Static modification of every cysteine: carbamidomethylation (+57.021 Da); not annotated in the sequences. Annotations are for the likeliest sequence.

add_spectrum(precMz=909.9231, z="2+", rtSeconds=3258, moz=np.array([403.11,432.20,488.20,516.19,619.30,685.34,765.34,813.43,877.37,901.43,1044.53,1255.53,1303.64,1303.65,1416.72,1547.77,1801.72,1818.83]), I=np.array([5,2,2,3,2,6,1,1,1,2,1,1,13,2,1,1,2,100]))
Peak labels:
y3	432.20
y6	685.34
y7	813.43
y11	1303.64
y12	1416.72
y13	1547.77
b3	403.11
b4	516.19
b13-H2O++	765.34
a4	488.20
precursor	1818.83
internal PYTEK	619.30
Proposed peptides:
1. (-17.03)-QCMLPYTEKPGVCPR (firm)
Theoretical neutral mass: 1817.8263 Da; Error: +2.9 ppm; Bonds covered: 6 of 14; Measured neutral mass: 1817.832 Da; Order not fixed by the main ion series: Q1-C2, P5-E8, P10-V12, C13-R15

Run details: Protein digestion was performed with trypsin. The instrument was timsTOF Pro.